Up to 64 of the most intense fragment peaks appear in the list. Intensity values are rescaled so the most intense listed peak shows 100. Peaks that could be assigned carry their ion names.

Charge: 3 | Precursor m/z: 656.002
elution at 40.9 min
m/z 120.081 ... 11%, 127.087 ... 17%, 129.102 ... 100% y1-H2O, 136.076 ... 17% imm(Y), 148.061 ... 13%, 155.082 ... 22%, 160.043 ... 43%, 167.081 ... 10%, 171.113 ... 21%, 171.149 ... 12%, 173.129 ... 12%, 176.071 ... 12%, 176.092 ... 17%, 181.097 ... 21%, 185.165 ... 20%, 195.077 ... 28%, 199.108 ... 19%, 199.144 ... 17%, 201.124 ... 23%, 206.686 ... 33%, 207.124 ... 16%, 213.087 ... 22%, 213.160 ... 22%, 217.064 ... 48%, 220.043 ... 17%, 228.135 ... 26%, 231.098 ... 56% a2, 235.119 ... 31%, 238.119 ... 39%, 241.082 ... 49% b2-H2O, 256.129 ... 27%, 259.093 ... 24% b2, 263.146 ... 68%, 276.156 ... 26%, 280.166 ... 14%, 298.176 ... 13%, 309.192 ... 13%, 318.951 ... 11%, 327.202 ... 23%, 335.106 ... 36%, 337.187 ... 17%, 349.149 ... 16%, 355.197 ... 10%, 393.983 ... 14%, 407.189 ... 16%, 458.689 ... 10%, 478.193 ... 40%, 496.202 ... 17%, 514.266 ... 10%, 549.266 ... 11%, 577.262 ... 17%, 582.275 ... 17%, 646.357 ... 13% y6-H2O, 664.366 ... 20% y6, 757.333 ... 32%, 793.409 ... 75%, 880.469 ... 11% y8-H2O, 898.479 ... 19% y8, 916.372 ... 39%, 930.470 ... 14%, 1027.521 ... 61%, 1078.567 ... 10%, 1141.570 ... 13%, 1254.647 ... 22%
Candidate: EEEGPTVVLNPHPSLGYK
Confidence: 60%

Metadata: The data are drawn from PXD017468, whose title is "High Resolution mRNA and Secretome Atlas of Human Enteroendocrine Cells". Sample species: Homo sapiens. Experimental condition: material: organoid conditioned medium; treatment: forskolin; dose: 10 µM; time: 24 h secretion after 5 days differentiation; extract: 10 kDa filtrate, endogenous peptides. The enzyme used for digestion was trypsin. Mass spectrometer Q Exactive HF, fragmentation HCD.